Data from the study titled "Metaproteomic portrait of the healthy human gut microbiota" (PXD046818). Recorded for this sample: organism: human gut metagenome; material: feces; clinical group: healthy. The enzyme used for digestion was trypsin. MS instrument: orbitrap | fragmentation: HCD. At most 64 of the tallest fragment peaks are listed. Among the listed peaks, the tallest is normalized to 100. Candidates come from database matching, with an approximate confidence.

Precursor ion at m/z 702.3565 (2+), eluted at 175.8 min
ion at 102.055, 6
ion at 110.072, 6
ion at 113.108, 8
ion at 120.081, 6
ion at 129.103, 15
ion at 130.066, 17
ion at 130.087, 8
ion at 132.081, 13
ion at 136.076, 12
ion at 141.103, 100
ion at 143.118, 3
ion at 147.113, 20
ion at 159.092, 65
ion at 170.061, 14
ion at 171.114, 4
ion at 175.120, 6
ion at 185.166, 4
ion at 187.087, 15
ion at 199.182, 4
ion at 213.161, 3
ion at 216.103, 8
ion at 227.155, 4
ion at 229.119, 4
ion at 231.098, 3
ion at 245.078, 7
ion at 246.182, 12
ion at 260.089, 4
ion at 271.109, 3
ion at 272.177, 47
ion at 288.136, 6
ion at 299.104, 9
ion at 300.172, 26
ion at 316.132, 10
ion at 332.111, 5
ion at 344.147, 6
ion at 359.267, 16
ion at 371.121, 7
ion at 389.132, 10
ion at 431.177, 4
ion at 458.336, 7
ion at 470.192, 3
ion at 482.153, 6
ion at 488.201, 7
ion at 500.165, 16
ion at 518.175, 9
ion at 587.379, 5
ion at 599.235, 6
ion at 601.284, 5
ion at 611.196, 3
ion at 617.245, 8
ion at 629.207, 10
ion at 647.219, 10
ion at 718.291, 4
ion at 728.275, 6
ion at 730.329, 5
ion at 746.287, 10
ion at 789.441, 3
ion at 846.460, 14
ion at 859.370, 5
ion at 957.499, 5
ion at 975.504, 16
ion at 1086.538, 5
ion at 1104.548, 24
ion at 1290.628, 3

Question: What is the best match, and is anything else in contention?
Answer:
#1 IWEEGSDEVLVK	0.99

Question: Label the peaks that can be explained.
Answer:
* 147.113 = y1
* 246.182 = y2
* 359.267 = y3
* 458.336 = y4
* 587.379 = y5
* 789.441 = y7
* 846.460 = y8
* 975.504 = y9
* 1104.548 = y10
* 1290.628 = y11
* 300.172 = b2
* 129.103 = y1-H2O
* 130.087 = y1-NH3
* 957.499 = y9-H2O
* 1086.538 = y10-H2O
* 272.177 = a2
* 260.089 = internal GSD
* 332.111 = internal SDE
* 344.147 = internal DEV
* 389.132 = internal EGSD
* 431.177 = internal SDEV
* 102.055 = immonium E
* 159.092 = immonium W

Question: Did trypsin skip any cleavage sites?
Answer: Missed sites: 0.

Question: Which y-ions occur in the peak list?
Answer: y1, y2, y3, y4, y5, y7, y8, y9, y10 and y11.